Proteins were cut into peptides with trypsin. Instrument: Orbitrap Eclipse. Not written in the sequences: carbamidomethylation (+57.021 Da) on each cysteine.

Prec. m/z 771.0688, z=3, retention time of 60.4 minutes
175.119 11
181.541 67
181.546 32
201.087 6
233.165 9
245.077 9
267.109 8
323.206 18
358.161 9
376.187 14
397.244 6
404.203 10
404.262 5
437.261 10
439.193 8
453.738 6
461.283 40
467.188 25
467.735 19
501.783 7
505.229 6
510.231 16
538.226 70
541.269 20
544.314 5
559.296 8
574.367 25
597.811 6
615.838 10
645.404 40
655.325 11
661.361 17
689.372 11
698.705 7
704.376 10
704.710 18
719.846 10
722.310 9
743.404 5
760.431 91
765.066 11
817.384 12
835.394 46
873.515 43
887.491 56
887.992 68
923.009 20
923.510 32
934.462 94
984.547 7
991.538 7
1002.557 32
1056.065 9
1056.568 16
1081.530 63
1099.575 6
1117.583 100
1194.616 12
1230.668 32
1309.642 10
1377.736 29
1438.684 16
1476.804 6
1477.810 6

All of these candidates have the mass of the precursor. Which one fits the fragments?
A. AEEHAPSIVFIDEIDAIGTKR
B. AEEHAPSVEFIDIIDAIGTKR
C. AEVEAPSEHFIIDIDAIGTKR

Answer: A (AEEHAPSIVFIDEIDAIGTKR). b and y ions with a match: 37 for A, 19 for B and 13 for C.

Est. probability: 99%
Matched peaks: 175.119 (y1 +R); 404.262 (y3 +TK); 461.283 (y4 +G); 574.367 (y5 +I); 645.404 (y6 +A); 323.206 (y6++); 760.431 (y7 +D); 873.515 (y8 +I); 437.261 (y8++); 1002.557 (y9 +E); 501.783 (y9++); 1117.583 (y10 +D); 559.296 (y10++); 1230.668 (y11 +I); 615.838 (y11++); 1377.736 (y12 +F); 689.372 (y12++); 1476.804 (y13 +V); 887.491 (y16++ +PSI); 923.009 (y17++ +A); 991.538 (y18++ +H); 661.361 (y18+++); 1056.065 (y19++ +E); 704.376 (y19+++); 201.087 (b2 +AE); 467.188 (b4 +EH); 538.226 (b5 +A); 722.310 (b7 +PS); 835.394 (b8 +I); 934.462 (b9 +V); 467.735 (b9++); 1081.530 (b10 +F); 541.269 (b10++); 1194.616 (b11 +I); 597.811 (b11++); 1309.642 (b12 +D); 655.325 (b12++); 1438.684 (b13 +E); 719.846 (b13++); 743.404 (y7-NH3); 984.547 (y9-H2O); 1099.575 (y10-H2O); 817.384 (b8-H2O); 439.193 (a4); 510.231 (a5); 765.066 (precursor-H2O+++); 245.077 (internal DE); 267.109 (internal EH); 358.161 (internal IDE); 376.187 (internal FID); 397.244 (internal PSIV); 505.229 (internal FIDE); 544.314 (internal PSIVF); 704.710 (y19+++ 13C); 887.992 (y16++ 13C); 923.510 (y17++ 13C); 1056.568 (y19++ 13C); 1477.810 (y13 13C)